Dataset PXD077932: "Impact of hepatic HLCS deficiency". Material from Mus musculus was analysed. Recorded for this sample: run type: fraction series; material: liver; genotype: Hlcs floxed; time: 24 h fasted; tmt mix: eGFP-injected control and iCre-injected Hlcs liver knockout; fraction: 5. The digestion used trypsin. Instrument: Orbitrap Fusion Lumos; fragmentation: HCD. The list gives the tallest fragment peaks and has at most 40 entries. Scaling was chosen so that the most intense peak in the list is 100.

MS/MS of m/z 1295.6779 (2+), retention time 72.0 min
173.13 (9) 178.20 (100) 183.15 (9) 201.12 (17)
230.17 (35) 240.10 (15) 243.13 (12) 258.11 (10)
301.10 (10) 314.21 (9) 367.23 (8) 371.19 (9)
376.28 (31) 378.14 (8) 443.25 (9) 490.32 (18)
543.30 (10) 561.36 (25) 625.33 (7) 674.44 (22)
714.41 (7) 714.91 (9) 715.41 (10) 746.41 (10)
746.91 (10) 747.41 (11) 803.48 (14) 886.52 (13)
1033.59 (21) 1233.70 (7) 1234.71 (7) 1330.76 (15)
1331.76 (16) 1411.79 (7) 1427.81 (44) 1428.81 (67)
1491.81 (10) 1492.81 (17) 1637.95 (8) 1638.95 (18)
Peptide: SLIEQC(cam)SAPLPPSIFM(ox)ELANK(tmt), fairly high, 85%
Formula: C112[13C]4H189N26[15N]O35S2
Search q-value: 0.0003
Organism: Mus musculus
Neutral mass: 2589.341 Da
Residues whose order the peaks leave open: S1-L2, Q5-L10, P11-M16
Identified fragments:
173.13 (9) [a2] 178.20 (100) [unassigned] 183.15 (9) [unassigned] 201.12 (17) [b2]
230.17 (35) [cleaved tag] 240.10 (15) [unassigned] 243.13 (12) [unassigned] 258.11 (10) [unassigned]
301.10 (10) [unassigned] 314.21 (9) [b3] 367.23 (8) [unassigned] 371.19 (9) [int IEQ]
376.28 (31) [y1] 378.14 (8) [unassigned] 443.25 (9) [b4] 490.32 (18) [y2]
543.30 (10) [unassigned] 561.36 (25) [y3] 625.33 (7) [unassigned] 674.44 (22) [y4]
714.41 (7) [y11-CH4SO^2] 714.91 (9) [y11-CH4SO^2 M+1] 715.41 (10) [y11-CH4SO^2 M+2] 746.41 (10) [y11^2]
746.91 (10) [y11^2 M+1] 747.41 (11) [y11^2 M+2] 803.48 (14) [y5] 886.52 (13) [y6-CH4SO]
1033.59 (21) [y7-CH4SO] 1233.70 (7) [y9-CH4SO] 1234.71 (7) [y9-CH4SO M+1] 1330.76 (15) [y10-CH4SO]
1331.76 (16) [y10-CH4SO M+1] 1411.79 (7) [unassigned] 1427.81 (44) [y11-CH4SO] 1428.81 (67) [y11-CH4SO M+1]
1491.81 (10) [y11] 1492.81 (17) [y11 M+1] 1637.95 (8) [y13-CH4SO] 1638.95 (18) [unassigned]